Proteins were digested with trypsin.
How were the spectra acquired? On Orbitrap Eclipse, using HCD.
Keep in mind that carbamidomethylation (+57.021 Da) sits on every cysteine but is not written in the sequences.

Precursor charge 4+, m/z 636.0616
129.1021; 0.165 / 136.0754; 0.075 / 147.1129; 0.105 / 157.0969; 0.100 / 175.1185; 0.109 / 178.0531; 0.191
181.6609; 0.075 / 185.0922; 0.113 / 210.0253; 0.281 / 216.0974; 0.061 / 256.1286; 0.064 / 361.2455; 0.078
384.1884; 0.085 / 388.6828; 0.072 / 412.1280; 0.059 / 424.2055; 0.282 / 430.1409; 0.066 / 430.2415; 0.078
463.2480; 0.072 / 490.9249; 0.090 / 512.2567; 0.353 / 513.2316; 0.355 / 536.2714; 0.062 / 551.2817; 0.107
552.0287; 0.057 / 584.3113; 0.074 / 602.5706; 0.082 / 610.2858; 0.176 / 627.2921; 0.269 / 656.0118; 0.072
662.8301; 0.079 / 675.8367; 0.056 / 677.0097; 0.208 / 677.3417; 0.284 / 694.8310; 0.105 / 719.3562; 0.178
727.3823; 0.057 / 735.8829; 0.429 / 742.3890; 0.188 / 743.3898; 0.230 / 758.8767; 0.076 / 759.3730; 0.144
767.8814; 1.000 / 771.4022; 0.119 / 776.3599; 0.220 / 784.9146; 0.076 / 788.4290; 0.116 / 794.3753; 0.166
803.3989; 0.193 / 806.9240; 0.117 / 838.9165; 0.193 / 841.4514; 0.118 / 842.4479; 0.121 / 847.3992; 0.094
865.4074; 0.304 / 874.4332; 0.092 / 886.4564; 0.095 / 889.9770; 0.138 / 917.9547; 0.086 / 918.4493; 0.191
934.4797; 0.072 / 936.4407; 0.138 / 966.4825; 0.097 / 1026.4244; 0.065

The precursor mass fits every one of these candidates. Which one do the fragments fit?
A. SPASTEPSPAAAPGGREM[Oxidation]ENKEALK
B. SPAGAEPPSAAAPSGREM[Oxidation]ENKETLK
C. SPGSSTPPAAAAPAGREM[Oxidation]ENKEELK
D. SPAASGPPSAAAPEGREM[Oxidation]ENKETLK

Candidate B.

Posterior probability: 0.98
Peak annotations: y1 +K 147.11, y3 +TL 361.25, y11 2+ 675.84, y12 2+ +S 719.36, y13 2+ +P 767.88, y13 3+ 512.26, y14 2+ +A 803.40, y15 2+ +A 838.92, y16 2+ +A 874.43, y17 2+ +S 917.95, y18 2+ +P 966.48, y19 3+ +P 677.01, b2 +SP 185.09, b3 +A 256.13, b5 +GA 384.19, b6 +E 513.23, b7 +P 610.29, b9 +PS 794.38, b10 +A 865.41, b11 +A 936.44, y1-H2O 129.10, y13-CH4SO 2+ 735.88, y13-H2O 2+ 758.88, y13-NH3 2+ 759.37, y14-CH4SO 2+ 771.40, y15-CH4SO 2+ 806.92, y18-CH4SO 2+ 934.48, b9-H2O 776.36, b10-H2O 847.40, a2 157.10, y19 3+ isotope 677.34